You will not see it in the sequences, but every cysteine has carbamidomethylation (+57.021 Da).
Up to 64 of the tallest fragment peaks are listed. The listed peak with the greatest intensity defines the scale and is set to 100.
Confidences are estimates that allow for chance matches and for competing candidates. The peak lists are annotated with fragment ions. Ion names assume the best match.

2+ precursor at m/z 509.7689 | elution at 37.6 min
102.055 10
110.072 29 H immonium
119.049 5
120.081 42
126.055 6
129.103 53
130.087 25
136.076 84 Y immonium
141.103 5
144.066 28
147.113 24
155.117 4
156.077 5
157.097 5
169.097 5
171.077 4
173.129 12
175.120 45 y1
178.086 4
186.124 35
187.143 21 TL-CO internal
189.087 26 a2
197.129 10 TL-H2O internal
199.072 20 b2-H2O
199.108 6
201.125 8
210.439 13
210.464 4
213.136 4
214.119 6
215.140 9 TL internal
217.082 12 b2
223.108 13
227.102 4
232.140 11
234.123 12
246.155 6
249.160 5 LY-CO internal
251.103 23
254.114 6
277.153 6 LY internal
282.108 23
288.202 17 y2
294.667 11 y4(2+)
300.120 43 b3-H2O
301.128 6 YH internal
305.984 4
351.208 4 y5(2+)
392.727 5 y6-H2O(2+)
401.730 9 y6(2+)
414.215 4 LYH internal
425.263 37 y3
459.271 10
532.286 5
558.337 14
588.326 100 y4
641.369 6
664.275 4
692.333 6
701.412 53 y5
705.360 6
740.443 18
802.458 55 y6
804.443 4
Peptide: DTTLYHLR (99%)
Mass error: -1.1 ppm; Matched intensity: 56%; Backbone bonds with an ion: 6 of 7; From protein: NAD(P)-binding protein (CD630_24130, Q182A2)

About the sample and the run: The biological source of the sample is Clostridioides difficile 630. Digestion: trypsin. Acquired on Q Exactive HF with HCD.